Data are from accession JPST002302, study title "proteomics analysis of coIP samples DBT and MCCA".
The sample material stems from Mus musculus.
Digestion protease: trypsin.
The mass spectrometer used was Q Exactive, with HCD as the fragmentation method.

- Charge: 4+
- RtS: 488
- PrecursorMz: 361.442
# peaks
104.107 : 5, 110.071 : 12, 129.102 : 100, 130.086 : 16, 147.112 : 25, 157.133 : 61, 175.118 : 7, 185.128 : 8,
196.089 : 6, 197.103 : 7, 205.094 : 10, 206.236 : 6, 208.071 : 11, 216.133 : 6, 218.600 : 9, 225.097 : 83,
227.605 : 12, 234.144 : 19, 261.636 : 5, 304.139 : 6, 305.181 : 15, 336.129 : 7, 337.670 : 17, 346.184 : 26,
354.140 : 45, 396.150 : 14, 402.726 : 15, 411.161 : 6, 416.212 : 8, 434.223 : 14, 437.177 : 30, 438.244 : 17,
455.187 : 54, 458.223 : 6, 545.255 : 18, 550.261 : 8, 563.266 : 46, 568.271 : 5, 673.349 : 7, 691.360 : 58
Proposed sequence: SHETLAIKEEASK
Confidence in the match: 0.99
Modifications: none | Calculated monoisotopic mass: 1441.7413 Da | Matched intensity: 88% | Cleavages seen: 11 of 12 | Protein match: Titin (Ttn, A2ASS6) | Observed mass: 1441.739 Da
Fragment ions:
m/z 110.071: imm H
m/z 129.102: y1-H2O
m/z 130.086: y1-NH3
m/z 147.112: y1
m/z 157.133: internal LA-CO
m/z 185.128: internal LA
m/z 197.103: a2
m/z 216.133: y2-H2O
m/z 225.097: b2
m/z 234.144: y2
m/z 305.181: y3
m/z 336.129: b3-H2O
m/z 337.670: y6-NH3 2+
m/z 346.184: y6 2+
m/z 354.140: b3
m/z 402.726: y7 2+
m/z 416.212: y4-H2O
m/z 434.223: y4
m/z 437.177: b4-H2O
m/z 438.244: y8 2+
m/z 455.187: b4
m/z 458.223: internal KEEA
m/z 545.255: y5-H2O
m/z 550.261: b5-H2O
m/z 563.266: y5
m/z 568.271: b5
m/z 673.349: y6-H2O
m/z 691.360: y6